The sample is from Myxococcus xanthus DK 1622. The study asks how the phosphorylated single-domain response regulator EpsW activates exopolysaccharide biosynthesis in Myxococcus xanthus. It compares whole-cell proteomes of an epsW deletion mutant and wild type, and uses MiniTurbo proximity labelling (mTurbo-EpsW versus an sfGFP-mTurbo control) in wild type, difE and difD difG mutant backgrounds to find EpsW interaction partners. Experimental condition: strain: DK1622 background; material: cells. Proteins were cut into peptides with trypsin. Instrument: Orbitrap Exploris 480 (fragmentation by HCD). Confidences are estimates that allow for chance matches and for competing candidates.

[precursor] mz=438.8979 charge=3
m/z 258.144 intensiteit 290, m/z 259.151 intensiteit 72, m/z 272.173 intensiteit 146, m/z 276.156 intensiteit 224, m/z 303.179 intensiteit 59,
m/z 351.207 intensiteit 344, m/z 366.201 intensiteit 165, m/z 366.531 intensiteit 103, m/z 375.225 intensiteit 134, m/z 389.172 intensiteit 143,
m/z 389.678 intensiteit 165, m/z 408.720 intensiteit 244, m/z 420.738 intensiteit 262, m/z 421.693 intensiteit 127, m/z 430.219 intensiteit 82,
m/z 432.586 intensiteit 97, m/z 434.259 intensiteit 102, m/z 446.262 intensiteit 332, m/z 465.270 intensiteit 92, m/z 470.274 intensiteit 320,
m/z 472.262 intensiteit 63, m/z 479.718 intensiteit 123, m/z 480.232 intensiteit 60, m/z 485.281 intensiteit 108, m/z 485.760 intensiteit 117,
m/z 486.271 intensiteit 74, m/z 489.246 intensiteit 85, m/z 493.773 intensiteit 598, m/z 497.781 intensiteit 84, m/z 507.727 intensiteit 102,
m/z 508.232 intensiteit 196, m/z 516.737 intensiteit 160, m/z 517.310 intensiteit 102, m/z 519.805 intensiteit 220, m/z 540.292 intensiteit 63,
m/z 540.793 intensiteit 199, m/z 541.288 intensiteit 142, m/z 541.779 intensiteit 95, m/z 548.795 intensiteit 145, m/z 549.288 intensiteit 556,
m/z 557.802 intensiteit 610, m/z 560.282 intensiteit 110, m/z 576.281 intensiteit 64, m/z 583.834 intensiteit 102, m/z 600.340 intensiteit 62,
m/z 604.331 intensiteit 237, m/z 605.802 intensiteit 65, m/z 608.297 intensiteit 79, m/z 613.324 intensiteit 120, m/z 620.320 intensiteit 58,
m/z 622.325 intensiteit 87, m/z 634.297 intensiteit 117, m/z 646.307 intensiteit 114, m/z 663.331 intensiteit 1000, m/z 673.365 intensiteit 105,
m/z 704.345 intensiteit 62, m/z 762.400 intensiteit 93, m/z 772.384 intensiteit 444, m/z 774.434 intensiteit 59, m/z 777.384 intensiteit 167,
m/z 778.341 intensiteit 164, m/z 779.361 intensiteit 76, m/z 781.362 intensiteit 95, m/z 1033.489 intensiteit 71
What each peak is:
351.207	y6²⁺
408.720	y7²⁺
493.773	y9²⁺
548.795	y10-H2O²⁺
549.288	y10-NH3²⁺
557.802	y10²⁺
613.324	y11-H2O²⁺
622.325	y11²⁺
Top candidate: AEQGLDAEGLRR (secure)
Modified residues: none
Molecular formula: C53H91N19O20
Mass error: +2.3 ppm
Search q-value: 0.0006
Organism: Myxococcus xanthus
Neutral mass: 1313.672 Da
Another precursor seems to contribute: MLSHHGNPTGISAAVEK (4+, m/z 437.97): y2 276.156, y3 375.225, y4 446.262, y6 604.331, y8 774.434